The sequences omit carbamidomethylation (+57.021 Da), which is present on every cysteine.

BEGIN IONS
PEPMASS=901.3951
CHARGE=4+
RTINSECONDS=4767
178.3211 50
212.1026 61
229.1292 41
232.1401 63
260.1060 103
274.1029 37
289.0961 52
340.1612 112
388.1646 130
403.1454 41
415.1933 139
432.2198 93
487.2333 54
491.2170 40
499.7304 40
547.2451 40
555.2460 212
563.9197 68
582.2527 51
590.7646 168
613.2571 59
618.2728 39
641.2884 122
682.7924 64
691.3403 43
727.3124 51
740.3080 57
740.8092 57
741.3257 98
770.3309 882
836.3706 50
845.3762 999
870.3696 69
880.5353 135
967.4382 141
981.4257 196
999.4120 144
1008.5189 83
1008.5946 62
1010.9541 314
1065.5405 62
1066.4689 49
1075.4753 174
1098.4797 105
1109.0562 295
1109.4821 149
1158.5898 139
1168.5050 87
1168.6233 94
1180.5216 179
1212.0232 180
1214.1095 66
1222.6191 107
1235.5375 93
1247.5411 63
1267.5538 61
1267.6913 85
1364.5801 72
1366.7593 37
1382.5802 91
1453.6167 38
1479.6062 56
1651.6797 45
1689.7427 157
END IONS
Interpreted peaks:
212.10  internal PN
232.14  y2+
274.10  internal ASD
340.16  internal PNQ
403.15  internal SDAE
415.19  b3+
432.22  y4+
491.22  b8++
547.25  y5+
555.25  b9++
563.92  y15+++
582.25  b10-NH3++
590.76  b10++
613.26  internal PNQASD
618.27  y11++
641.29  b5+
682.79  y12++
691.34  internal PIDEHV
727.31  b13++
740.31  y13++
740.81  y13++ M+1
741.33  y7+
770.33  b6+
836.37  y15-H2O++
845.38  y15++
870.37  y8+
967.44  y17++
981.43  b8+
999.41  y9+
1010.95  y18++
1066.47  y19-H2O++
1075.48  y19++
1098.48  y10+
1109.48  b9+
1168.51  y21++
1180.52  b10+
1212.02  y22++
1235.54  y11+
1247.54  y23++
1267.55  b11+
1364.58  y12+
1382.58  b12+
1453.62  b13+
1479.61  y13+
1651.68  b15-H2O+
1689.74  y15+
Best match: [+42.0106]-SERPEEPNQASDAESMLPIDEHVEEGHDAEGR (prob. 99%)
Mods: acetylation on the N-terminus
Calculated mass: 3601.5499 Da
Error: +0.4 ppm
Share of listed intensity explained: 79%
Cleavages seen: 22 of 31
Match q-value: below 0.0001
Residues the ladder does not order: S1-R3, P4-E5, P7-N8, M16-L17, P18-I19, G26-H27, A29-E30, G31-R32
Likely co-fragmented peptide: VCQVSNGSETFQVVCGAPNVRPGLK [z=3] - b2+ 260.11, b3+ 388.16, b4+ 487.23, y8+ 880.54, y10+ 1008.59, y11+ 1168.62, y12+ 1267.69, y13+ 1366.76

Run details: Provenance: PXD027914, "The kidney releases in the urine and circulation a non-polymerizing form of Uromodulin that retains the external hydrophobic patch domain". Conditions of this sample: organism: Homo sapiens; method: Orbitrap Fusion Lumos, trypsin digest, EThcD. The proteins underwent trypsin digestion. How were the ions fragmented? By HCD.